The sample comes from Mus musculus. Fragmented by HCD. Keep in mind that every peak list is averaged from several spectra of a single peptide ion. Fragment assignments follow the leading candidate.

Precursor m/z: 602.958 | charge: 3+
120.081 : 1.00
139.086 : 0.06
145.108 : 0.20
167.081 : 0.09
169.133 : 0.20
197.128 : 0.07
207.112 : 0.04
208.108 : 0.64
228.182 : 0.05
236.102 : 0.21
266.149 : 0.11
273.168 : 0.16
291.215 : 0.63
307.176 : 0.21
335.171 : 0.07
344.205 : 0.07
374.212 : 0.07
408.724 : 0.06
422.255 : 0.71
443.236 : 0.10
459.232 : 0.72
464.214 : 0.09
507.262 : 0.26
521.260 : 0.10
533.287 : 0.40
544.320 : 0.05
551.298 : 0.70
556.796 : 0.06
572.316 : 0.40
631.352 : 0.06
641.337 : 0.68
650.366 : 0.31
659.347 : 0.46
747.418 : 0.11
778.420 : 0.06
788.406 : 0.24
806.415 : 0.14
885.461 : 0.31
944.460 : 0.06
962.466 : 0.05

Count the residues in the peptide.
13 residues.

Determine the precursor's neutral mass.
1805.852 Da; that is (m/z − 1.00728) times 3.

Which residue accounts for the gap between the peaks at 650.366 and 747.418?
A residue mass of 97.053, that of proline (P), matches the observed gap of 97.052.

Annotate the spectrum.
- 291.22: y1 +K[+144.1021]
- 422.26: y2 +M
- 551.30: y3 +E
- 650.37: y4 +V
- 747.42: y5 +P
- 374.21: y5++
- 273.17: b1 +[+144.1021]-Q
- 344.21: b2 +A
- 459.23: b3 +D
- 572.32: b4 +L
- 659.35: b5 +S
- 806.42: b6 +F
- 533.29: y3-H2O
- 408.72: y6-H3PO4++
- 641.34: b5-H2O
- 788.41: b6-H2O
- 962.47: b8-H3PO4
- 544.32: a4
- 631.35: a5
- 778.42: a6
- 169.13: int(PV-CO)
- 197.13: int(PV)
- 120.08: immonium F
- 145.11: cleaved tag

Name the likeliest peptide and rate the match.
[+144.1021]-QADLSFSS[+79.9663]PVEMK[+144.1021]
Confidence in the match: fairly high, 90%
Alternatives: [+144.1021]-QADLSFS[+79.9663]SPVEMK[+144.1021] (very low, 5%)
Same sequence; the site is what is uncertain.

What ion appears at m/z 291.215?
m/z 291.215: y1, the last residue (K), charge 1+.

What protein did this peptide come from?
Heterogeneous nuclear ribonucleoproteins C1/C2 (Hnrnpc, Q9Z204), residues 225 to 237.

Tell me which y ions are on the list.
y1, y2, y3, y4 and y5.